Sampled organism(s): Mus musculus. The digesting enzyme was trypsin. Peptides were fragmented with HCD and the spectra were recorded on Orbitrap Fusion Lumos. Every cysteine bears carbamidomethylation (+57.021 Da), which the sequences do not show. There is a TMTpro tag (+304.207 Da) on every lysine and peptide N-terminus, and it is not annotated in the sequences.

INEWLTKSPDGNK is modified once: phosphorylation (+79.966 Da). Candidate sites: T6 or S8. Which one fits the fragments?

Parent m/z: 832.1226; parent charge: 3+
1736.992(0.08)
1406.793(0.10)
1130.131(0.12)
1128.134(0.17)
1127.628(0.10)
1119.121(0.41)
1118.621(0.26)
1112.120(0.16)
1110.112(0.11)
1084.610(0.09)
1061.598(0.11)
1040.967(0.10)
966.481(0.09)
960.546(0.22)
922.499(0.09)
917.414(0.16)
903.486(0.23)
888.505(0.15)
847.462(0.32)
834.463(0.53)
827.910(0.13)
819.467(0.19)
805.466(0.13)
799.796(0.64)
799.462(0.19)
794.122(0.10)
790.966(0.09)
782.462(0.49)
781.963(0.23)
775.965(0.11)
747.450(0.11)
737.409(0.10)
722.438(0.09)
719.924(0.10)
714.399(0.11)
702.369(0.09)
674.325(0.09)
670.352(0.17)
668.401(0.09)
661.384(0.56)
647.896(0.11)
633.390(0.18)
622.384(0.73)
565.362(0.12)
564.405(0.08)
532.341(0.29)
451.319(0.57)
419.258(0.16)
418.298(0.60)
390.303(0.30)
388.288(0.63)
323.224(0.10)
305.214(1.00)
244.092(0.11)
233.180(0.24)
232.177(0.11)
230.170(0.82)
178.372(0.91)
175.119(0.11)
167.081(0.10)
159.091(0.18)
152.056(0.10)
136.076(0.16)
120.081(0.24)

Site = S8; peptide = INEWLTKS[Phospho]PDGNK. On the basis of b7++ at 747.450 and b6+ at 1061.598, the site that fits is S8, not T6.

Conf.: 0.99
Assignments: 159.091 imm W, 305.214 tag ion, 390.303 a1+, 418.298 b1+, 451.319 y1+, 532.341 b2+, 565.362 y2+, 622.384 y3+, 633.390 a3+, 661.384 b3+, 668.401 y7-H3PO4++, 737.409 y4+, 747.450 b7++, 781.963 b8-H3PO4++, 799.462 p-H3PO4+++, 819.467 a4+, 834.463 y5+, 847.462 b4+, 903.486 y6-H3PO4+, 960.546 b5+, 1061.598 b6+